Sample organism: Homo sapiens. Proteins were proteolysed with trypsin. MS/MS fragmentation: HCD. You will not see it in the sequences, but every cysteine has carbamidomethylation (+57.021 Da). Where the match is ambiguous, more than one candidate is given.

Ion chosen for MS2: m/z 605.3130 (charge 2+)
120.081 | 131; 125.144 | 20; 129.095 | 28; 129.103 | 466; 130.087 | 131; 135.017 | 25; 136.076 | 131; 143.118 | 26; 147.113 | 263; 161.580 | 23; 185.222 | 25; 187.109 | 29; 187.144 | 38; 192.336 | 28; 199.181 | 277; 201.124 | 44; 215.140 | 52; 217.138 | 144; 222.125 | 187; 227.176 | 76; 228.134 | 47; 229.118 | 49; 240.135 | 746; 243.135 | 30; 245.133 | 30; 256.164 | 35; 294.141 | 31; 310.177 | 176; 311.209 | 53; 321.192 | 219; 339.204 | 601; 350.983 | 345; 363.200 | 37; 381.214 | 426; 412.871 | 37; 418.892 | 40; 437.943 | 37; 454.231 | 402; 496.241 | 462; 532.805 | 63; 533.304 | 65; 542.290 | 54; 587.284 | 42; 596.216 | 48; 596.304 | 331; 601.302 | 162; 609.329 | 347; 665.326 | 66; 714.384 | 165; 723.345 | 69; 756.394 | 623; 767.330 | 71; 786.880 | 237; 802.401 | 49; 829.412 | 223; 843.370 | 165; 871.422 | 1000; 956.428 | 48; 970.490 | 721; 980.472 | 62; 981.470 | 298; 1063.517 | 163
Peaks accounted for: {"147.11": "y1", "310.18": "y2", "381.21": "y3", "496.24": "y4", "609.33": "y5", "756.39": "y6", "871.42": "y7", "970.49": "y8", "240.14": "b2", "339.20": "b3", "454.23": "b4", "601.30": "b5", "714.38": "b6", "829.41": "b7", "1063.52": "b9", "129.10": "y1-H2O", "130.09": "y1-NH3", "222.13": "b2-H2O", "321.19": "b3-H2O", "311.21": "a3", "596.30": "precursor-H2O²⁺", "201.12": "internal ID-CO", "229.12": "internal ID", "120.08": "F immonium", "136.08": "Y immonium"}
Candidate sequences: {"(pyro)-QKVDFIDAYK": "near certain"}
Formula: C57H84N12O17; Share of listed intensity explained: 75%; Bonds covered: 8 of 9; Protein: Tetratricopeptide repeat protein 13 (TTC13, Q8NBP0); Position in protein: 312-321; Protein's organism: Homo sapiens; Precursor neutral mass: 1208.611 Da; Order taken from the database: Q1-K2